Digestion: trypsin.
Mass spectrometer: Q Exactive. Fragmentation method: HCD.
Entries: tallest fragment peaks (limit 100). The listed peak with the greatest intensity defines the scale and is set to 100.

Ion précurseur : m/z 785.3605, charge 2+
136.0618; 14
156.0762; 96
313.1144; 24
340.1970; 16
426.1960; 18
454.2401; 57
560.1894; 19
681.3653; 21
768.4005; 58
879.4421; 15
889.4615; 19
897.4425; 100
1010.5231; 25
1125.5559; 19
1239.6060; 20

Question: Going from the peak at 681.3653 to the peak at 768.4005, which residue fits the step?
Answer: gap=87.0352; residue=serine (S); residue mass=87.0320

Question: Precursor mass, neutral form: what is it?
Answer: Neutral mass = 2 × (m/z − 1.00728) = 1568.706 Da.

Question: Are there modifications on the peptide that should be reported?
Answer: Modifications to report: none.

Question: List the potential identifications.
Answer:
- DSQNDIESNINAIH (very strong)

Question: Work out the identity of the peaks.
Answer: 897.4425 is y8 | 156.0762 is y1 | 768.4005 is y7 | 454.2401 is y4 | 1010.5231 is y9 | 313.1144 is b3-H2O | 681.3653 is y6 | 1239.6060 is y11 | 1125.5559 is y10 | 560.1894 is b5 | 340.1970 is y3

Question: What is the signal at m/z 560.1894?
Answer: m/z 560.1894 is identified as b5, representing the first 5 residues (DSQND), charge 1+.

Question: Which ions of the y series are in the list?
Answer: y1, y3, y4, y6, y7, y8, y9, y10 and y11.

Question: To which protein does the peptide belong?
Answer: N-alpha-acetyltransferase 35, NatC auxiliary subunit (MAK10, Q02197), residues 483 to 496.

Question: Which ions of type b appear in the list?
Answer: b5.